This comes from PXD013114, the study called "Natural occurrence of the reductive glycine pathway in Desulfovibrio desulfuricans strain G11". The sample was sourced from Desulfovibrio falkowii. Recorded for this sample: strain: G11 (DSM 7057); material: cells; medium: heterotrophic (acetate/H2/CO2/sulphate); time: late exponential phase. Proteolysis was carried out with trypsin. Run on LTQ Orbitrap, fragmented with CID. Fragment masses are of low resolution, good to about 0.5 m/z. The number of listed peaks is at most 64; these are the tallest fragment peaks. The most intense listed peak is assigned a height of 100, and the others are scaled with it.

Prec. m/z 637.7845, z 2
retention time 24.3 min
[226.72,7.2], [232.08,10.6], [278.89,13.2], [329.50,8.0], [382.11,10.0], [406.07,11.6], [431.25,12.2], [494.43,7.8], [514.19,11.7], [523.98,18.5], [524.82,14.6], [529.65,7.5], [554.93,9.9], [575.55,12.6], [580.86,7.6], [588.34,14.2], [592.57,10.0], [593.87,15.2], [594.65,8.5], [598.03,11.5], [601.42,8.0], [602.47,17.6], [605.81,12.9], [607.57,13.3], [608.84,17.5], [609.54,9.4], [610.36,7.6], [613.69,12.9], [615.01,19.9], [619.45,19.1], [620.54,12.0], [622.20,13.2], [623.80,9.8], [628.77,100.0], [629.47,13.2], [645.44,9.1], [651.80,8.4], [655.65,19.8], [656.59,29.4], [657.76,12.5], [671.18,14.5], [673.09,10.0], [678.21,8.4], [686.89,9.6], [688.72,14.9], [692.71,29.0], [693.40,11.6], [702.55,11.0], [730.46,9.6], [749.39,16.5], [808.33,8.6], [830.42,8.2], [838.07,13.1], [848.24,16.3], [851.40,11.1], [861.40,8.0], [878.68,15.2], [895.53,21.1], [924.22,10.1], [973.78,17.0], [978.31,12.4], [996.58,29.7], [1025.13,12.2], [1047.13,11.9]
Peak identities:
y2+ +GR: 232.08
y4+ +YV: 494.43
y7+ +QAD: 808.33
y8+ +S: 895.53
y9+ +T: 996.58
b2+ +M[Oxidation]M: 278.89
prec-H2O++: 628.77
Best candidate: M[Oxidation]MTSQADYVGR (confidence 60%); MM[Oxidation]TSQADYVGR (confidence 30%)
The doubt is over which residue is modified.
Neutral mass: 1273.554 Da